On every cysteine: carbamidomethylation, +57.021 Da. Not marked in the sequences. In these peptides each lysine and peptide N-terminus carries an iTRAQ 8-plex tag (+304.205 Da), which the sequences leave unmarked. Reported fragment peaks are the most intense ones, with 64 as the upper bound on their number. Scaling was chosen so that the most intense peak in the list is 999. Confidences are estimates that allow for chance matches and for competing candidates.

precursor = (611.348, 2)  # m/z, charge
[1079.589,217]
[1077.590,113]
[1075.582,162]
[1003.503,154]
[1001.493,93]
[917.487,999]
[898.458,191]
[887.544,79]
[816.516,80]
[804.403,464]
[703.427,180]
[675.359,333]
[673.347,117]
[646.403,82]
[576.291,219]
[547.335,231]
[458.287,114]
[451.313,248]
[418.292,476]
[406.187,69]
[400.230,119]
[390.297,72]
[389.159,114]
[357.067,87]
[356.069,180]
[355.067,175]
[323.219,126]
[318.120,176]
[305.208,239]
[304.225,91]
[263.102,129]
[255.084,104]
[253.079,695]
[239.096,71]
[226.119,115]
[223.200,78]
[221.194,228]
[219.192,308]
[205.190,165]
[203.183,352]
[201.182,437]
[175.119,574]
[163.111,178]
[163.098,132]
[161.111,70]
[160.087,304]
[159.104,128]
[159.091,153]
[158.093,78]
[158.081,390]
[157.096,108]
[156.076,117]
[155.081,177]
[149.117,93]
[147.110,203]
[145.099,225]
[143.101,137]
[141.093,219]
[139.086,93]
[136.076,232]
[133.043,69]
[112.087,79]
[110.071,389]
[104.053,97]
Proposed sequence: LEVGIACR (0.99)
Modified residues: only the fixed ones
Share of listed intensity explained: 26%
Backbone bonds with an ion: 7 of 7
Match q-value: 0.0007
Protein match: Laminin subunit beta-1 (C7M84_007646, A0A423TBN1)
Species: Penaeus vannamei
Measured neutral mass: 1220.681 Da
Interpreted peaks: y1 = 175.119 | b1 = 418.292 | y7 = 804.403 | y6 = 675.359 | b2 = 547.335 | y5 = 576.291 | b4 = 703.427 | y2-NH3 = 318.120 | y3-NH3 = 389.159 | b3 = 646.403 | b5 = 816.516 | b6 = 887.544 | immonium R-NH3 = 112.087 | y1-NH3 = 158.093 | a1 = 390.297 | immonium C(cam) = 133.043 | y3 = 406.187

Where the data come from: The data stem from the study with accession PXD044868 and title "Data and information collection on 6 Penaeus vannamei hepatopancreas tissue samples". Species: Penaeus vannamei. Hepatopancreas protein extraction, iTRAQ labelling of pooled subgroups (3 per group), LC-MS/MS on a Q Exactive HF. Recorded for this sample: material: hepatopancreas; treatment: white spot syndrome virus infection; time: 12 h post infection. Proteolysis was carried out with trypsin. Spectra were acquired on Q Exactive HF.